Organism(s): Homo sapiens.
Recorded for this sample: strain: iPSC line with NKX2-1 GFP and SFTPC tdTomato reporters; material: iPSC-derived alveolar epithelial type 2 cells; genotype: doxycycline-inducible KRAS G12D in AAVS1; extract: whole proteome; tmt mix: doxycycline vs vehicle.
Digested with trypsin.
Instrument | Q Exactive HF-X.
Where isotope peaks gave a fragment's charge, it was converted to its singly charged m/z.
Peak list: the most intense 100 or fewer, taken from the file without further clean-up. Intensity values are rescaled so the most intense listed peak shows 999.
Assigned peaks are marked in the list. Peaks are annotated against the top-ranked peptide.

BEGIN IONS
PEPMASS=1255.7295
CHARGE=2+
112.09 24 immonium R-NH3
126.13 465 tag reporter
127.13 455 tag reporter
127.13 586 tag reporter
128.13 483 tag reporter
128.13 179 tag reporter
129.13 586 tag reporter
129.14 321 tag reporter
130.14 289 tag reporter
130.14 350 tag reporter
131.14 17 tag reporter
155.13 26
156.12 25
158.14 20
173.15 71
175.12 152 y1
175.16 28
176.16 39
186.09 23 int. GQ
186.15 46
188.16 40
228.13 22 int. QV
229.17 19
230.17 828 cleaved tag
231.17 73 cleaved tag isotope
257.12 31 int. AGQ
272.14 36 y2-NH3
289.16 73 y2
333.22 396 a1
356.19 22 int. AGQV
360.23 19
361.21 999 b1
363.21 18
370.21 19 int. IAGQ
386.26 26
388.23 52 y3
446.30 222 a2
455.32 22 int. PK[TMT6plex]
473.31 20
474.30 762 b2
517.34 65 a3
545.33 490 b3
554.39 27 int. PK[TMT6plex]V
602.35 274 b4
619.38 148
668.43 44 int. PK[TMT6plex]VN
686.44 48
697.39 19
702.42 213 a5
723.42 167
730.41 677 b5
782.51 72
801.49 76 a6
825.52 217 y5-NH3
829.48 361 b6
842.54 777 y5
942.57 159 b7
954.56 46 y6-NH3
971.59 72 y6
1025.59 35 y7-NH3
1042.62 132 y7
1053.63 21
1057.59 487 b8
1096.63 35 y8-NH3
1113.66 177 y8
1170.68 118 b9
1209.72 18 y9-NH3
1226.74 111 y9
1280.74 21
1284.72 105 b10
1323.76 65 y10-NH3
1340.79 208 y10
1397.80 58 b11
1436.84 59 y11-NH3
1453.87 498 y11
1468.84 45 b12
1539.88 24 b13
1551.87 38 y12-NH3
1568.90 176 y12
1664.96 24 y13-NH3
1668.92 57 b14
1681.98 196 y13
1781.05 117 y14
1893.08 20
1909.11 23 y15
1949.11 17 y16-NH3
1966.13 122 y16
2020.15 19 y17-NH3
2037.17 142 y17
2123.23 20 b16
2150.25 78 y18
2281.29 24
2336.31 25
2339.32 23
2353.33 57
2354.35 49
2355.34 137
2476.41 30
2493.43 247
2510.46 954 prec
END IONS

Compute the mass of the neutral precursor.
In daltons, 2509.444, from (m/z − 1.00728) × 2.

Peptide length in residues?
Length: 19 residues.

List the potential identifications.
[TMT6plex]-MIAGQVLDINLAAEPK[TMT6plex]VNR
Certainty: 0.99

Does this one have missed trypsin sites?
1 missed, following K16.

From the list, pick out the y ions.
y1, y2, y3, y5, y6, y7, y8, y9, y10, y11, y12, y13, y14, y15, y16, y17 and y18.